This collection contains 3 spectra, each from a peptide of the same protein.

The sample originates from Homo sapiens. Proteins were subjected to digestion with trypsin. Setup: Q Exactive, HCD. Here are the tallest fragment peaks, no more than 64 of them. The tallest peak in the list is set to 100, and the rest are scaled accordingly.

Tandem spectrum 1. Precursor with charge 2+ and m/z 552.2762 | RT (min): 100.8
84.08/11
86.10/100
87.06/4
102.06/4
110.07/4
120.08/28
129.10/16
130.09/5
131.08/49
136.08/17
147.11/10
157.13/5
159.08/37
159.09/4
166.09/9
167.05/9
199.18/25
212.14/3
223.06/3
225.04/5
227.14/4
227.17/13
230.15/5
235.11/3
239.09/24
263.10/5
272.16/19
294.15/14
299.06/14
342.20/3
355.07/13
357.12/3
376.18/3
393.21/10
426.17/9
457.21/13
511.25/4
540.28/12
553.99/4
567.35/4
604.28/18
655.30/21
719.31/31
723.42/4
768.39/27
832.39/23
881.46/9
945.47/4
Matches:
  SALLDFYM[+15.9949]K 0.99
Peaks accounted for:
  147.11 y1
  294.15 y2
  457.21 y3
  604.28 y4
  719.31 y5
  832.39 y6
  945.47 y7
  159.08 b2
  272.16 b3
  129.10 y1-H2O
  130.09 y1-NH3
  230.15 y2-CH4SO
  393.21 y3-CH4SO
  540.28 y4-CH4SO
  655.30 y5-CH4SO
  768.39 y6-CH4SO
  131.08 a2
  199.18 int(LL-CO)
  227.17 int(LL)
  235.11 int(DF-CO)
  263.10 int(DF)
  342.20 int(LLD)
  376.18 int(LDF)
  426.17 int(DFY)
  84.08 imm K-NH3
  86.10 imm L/I
  120.08 imm F
  136.08 imm Y

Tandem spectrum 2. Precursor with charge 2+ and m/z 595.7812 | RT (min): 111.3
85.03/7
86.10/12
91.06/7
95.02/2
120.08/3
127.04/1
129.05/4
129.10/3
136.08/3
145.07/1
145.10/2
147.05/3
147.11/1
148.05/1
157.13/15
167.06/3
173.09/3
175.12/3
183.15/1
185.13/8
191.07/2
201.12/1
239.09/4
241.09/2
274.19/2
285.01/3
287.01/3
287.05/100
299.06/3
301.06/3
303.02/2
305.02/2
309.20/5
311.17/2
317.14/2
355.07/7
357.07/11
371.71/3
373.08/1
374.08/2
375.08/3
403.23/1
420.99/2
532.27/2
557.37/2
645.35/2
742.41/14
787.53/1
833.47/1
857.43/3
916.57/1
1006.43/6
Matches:
  ALC[+45.9877]DPLEEVR 0.99
Peaks accounted for:
  175.12 y1
  274.19 y2
  403.23 y3
  532.27 y4
  645.35 y5
  742.41 y6
  371.71 y6 2+
  857.43 y7
  1006.43 y8
  185.13 b2
  157.13 a2
  86.10 imm L/I

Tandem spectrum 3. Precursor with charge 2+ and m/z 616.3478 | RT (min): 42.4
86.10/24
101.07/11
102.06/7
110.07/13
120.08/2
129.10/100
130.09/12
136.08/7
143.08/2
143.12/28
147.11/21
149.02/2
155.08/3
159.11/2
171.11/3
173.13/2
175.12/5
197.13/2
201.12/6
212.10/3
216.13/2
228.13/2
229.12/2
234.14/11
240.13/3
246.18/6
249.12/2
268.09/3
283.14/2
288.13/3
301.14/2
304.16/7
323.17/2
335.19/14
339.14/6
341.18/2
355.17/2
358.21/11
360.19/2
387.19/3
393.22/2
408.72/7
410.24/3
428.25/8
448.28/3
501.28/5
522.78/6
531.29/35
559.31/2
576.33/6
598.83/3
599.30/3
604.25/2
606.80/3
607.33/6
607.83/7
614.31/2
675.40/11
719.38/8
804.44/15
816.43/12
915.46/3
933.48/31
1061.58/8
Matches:
  GIKEEVQLTSK 0.99
Peaks accounted for:
  147.11 y1
  234.14 y2
  335.19 y3
  448.28 y4
  576.33 y5
  675.40 y6
  804.44 y7
  933.48 y8
  1061.58 y9
  531.29 y9 2+
  171.11 b2
  428.25 b4
  129.10 y1-H2O
  130.09 y1-NH3
  216.13 y2-H2O
  559.31 y5-NH3
  522.78 y9-NH3 2+
  410.24 b4-H2O
  143.12 a2
  607.83 parent-NH3 2+
  201.12 int(EV-CO)
  228.13 int(VQ)
  229.12 int(EV)
  387.19 int(KEE)
  86.10 imm L/I
  101.07 imm Q
  102.06 imm E

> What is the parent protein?
Stalled ribosome sensor GCN1 (GCN1, Q92616).